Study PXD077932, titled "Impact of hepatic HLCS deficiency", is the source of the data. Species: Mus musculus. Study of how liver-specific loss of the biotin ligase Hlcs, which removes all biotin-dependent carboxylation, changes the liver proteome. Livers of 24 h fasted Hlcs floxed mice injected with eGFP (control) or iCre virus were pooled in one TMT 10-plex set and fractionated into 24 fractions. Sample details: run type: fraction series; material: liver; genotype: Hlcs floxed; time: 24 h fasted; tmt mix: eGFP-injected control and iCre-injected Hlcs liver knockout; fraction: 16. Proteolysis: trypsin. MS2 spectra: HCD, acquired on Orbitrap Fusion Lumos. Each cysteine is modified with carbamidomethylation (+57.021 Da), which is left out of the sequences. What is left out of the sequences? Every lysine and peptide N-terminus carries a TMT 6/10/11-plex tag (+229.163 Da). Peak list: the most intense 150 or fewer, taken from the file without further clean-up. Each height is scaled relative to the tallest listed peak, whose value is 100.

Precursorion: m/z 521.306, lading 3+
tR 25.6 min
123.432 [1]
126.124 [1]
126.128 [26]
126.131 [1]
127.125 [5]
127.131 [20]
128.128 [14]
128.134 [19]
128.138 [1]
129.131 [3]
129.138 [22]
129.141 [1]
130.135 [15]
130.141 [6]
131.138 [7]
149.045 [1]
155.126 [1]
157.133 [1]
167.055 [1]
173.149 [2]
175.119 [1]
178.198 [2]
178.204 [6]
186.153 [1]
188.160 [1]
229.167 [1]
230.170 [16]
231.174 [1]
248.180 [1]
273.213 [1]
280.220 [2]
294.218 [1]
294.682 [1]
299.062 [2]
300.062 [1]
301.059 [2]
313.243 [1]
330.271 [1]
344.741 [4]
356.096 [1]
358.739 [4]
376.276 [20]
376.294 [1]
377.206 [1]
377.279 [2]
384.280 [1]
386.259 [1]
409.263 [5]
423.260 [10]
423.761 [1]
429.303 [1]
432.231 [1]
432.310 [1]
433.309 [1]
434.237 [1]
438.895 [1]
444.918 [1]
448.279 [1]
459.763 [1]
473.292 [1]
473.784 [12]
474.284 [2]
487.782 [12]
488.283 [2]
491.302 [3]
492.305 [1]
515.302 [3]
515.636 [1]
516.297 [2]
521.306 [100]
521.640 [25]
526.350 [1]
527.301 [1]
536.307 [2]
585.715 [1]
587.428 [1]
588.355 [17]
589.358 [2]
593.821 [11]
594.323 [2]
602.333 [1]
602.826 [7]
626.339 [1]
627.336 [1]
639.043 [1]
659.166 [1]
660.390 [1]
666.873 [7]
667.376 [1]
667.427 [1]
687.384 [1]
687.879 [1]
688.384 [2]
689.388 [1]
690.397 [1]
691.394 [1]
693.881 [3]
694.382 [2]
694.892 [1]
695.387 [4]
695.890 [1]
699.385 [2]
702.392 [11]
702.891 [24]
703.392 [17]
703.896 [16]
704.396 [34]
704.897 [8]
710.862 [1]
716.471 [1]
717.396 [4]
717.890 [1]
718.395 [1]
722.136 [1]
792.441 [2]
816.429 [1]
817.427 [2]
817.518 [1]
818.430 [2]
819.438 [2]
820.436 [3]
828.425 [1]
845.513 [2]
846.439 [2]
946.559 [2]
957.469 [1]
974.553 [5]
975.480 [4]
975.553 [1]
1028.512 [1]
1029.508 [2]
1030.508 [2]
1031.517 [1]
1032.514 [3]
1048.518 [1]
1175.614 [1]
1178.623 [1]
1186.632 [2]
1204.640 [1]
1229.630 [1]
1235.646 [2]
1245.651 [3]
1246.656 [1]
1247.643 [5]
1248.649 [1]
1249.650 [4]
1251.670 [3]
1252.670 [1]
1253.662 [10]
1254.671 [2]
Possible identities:
#1 KEEEPDK | 99%
Chemical formula: C60[13C]12H119N12[15N]3O22; Calculated monoisotopic mass: 1560.8968 Da; Matched intensity: 60%; Backbone bonds with an ion: 6 of 6; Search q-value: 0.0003; Measured neutral mass: 1560.896 Da
Peaks accounted for: reporter 126.124, reporter 126.128, reporter 126.131, reporter 127.125, reporter 127.131, reporter 128.128, reporter 128.134, reporter 128.138, reporter 129.131, reporter 129.138, reporter 129.141, reporter 130.135, reporter 130.141, reporter 131.138, cleaved tag 230.170, cleaved tag M+1 231.174, b1^2 294.218, y3^2 294.682, b2^2 358.739, y1 376.276, y1 M+1 377.279, b3^2 423.260, b3^2 M+1 423.761, y2-18 473.292, b4^2 487.782, b4^2 M+1 488.283, y2 491.302, y2 M+1 492.305, parent-18^3 515.302, parent-18^3 M+1 515.636, parent^3 521.306, parent^3 M+1 521.640, b5-18^2 527.301, b5^2 536.307, b1 587.428, y3 588.355, y3 M+1 589.358, b6^2 593.821, b6^2 M+1 594.323, y4-18 699.385, b2 716.471, y4 717.396, y4 M+1 718.395, a3 817.518, y5-18 828.425, b3 845.513, y5 846.439, a4 946.559, y6-18 957.469, b4 974.553, y6 975.480, b4 M+1 975.553, b6 1186.632